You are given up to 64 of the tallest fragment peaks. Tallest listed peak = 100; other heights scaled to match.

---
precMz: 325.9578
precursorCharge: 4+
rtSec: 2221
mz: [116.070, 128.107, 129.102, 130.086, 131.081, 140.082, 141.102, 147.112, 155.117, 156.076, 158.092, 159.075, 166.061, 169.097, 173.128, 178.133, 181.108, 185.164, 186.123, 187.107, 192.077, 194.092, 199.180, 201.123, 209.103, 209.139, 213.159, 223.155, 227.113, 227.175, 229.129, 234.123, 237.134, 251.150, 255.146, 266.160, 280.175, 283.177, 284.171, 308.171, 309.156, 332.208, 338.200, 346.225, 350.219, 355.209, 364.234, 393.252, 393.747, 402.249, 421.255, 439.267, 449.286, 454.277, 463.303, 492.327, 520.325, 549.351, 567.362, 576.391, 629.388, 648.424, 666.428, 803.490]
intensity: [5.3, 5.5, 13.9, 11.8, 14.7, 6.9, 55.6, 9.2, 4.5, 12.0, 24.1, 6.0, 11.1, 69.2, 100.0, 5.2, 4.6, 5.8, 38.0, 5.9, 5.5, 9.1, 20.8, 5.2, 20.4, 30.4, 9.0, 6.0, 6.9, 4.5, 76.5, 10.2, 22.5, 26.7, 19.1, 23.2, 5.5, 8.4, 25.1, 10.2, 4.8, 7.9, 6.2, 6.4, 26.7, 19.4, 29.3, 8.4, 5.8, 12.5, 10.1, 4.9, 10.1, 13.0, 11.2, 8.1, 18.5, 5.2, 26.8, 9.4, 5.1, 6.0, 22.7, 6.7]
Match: ASLLLHVLVAHK
Confidence: very high, 99%
Molecular formula: C61H105N17O14; Monoisotopic mass: 1299.8027 Da; Mass error: -0.5 ppm; Explained intensity: 20%; Backbone bonds with an ion: 8 of 11; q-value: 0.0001; Observed mass: 1299.802 Da; Order not fixed by the main ion series: A1-S2
Ion assignments: 129.102: y1-H2O; 130.086: y1-NH3; 131.081: a2; 147.112: y1; 159.075: b2; 266.160: y2-H2O; 284.171: y2; 355.209: y3; 402.249: y7 2+; 454.277: y4; 567.362: y5; 666.428: y6; 803.490: y7

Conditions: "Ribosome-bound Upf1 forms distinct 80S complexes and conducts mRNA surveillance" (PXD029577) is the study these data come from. Taxon: Saccharomyces cerevisiae. Sample conditions: method: Orbitrap Fusion Lumos, C-terminal FLAG tag dataset. Cleaved with trypsin.